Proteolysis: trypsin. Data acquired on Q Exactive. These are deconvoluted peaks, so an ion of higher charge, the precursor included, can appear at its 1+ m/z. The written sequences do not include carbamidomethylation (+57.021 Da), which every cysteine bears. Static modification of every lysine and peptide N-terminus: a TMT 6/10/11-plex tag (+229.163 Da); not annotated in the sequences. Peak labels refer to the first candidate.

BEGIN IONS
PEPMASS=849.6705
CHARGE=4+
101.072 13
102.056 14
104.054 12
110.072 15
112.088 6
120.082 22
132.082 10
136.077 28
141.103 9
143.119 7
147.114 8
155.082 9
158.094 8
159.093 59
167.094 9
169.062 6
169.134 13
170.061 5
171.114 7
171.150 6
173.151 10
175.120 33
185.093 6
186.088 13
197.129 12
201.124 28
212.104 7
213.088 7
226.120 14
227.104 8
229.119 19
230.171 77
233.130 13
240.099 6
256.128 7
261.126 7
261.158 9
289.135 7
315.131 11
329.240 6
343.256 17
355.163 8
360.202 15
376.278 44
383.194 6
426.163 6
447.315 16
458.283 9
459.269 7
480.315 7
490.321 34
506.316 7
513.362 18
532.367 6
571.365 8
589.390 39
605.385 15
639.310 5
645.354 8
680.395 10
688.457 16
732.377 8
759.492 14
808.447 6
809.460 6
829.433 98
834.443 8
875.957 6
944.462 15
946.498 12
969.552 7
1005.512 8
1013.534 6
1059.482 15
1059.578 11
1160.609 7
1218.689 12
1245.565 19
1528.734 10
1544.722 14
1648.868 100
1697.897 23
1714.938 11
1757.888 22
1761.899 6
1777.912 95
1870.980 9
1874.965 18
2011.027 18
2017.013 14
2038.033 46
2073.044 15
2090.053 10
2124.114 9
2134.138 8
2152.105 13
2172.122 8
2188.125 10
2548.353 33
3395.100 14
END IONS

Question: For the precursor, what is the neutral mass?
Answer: 3394.653 Da = 4 × (m/z − 1.00728).

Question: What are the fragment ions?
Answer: 175.120 is y1 +R, 360.202 is y3 +AN, 459.269 is y4 +V, 645.354 is y5 +W, 732.377 is y6 +S, 829.433 is y7 +P, 944.462 is y8 +D, 1059.482 is y9 +D, 1245.565 is y10 +W, 343.256 is b1 +L, 480.315 is b2 +H, 680.395 is b4 +AE, 808.447 is b5 +Q, 1648.868 is b12, 1777.912 is b13 +E, 1874.965 is b14 +P, 2038.033 is b15 +Y, 158.094 is y1-NH3, 355.163 is int EQP, 101.072 is immonium Q, 102.056 is immonium E, 110.072 is immonium H, 112.088 is immonium R-NH3, 120.082 is immonium F, 136.077 is immonium Y, 159.093 is immonium W, 230.171 is intact tag

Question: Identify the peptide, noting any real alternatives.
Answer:
- LHAEQPDRLPFDEPYLWDDPSWVANR (very high, 99%)

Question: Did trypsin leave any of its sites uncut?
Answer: Cleavage did not occur after R8; the total is 1.